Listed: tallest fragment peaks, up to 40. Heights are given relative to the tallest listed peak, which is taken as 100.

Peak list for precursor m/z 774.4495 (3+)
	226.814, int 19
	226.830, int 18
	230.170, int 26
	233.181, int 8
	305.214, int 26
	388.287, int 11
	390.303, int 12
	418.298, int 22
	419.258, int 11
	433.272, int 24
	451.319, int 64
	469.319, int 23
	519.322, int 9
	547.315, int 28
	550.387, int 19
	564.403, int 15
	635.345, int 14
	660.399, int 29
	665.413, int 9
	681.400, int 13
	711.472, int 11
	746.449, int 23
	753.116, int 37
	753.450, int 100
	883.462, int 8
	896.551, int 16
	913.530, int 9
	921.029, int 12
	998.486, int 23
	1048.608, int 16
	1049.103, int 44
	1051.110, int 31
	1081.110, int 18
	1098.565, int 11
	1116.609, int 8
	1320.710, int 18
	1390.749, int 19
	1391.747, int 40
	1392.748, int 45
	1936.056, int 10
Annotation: y1 +K(tmtpro) 451.319, y2 +L 564.403, y3 +F 711.472, y5 +AN 896.551, b1 +(tmtpro)-I 418.298, b3^2+ +SK(tmtpro) 469.319, y9-64 1320.710, a1 390.303, precursor-64^3+ 753.116, intact tag 305.214
Proposed peptides:
#1 (tmtpro)-ISK(tmtpro)PEM(ox)DANFLK(tmtpro) (very strong)
PTMs: a TMTpro tag on the N-terminus, a TMTpro tag on K3, oxidation on M6 and a TMTpro tag on K12 | Chemical formula: C86[13C]21H176N18[15N]6O29S | Theoretical neutral mass: 2320.3282 Da | Share of listed intensity explained: 27% | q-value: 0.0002 | Protein: LPS biosynthesis protein WbpG (wbpG, Q6MME4) | Organism: Bdellovibrio bacteriovorus | Measured neutral mass: 2320.327 Da | Stretches of unproven order: S2-K3, P4-D7, A8-N9

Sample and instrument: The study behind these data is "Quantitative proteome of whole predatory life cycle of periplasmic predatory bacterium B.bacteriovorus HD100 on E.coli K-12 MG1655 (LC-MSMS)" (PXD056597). Sample species: Bdellovibrio bacteriovorus HD100. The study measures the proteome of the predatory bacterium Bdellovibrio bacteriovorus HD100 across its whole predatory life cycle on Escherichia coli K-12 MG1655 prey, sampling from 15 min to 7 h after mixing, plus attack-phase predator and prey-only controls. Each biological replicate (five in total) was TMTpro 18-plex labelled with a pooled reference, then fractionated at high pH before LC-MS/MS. The sample: strain: HD100 and K-12 MG1655; material: cell pellet; genotype: wild type; medium: Ca/HEPES buffer. The protease here was trypsin. Run on Orbitrap Fusion Lumos.